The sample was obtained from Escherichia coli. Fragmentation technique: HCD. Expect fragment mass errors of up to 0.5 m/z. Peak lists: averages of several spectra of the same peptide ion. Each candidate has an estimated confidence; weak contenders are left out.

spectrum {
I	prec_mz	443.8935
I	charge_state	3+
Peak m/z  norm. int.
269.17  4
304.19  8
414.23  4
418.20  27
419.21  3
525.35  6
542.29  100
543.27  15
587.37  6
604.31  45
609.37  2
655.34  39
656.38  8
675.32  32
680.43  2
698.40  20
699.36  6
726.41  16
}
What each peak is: y3+ (418.20); y3+ iso1 (419.21); b5+ (542.29); b5+ iso1 (543.27); y4+ (604.31); b6+ (655.34); b6+ iso1 (656.38); y5+ (675.32); a7+ (698.40); b7+ (726.41)
Peptide: RQGAELAWDQR (confident, 99%)
Mods: none; Formula: C56H88N20O18; Share of listed intensity explained: 89%; Protein: Pyrroloquinoline quinone transporter (pqqU, P76115); Protein's organism: Escherichia coli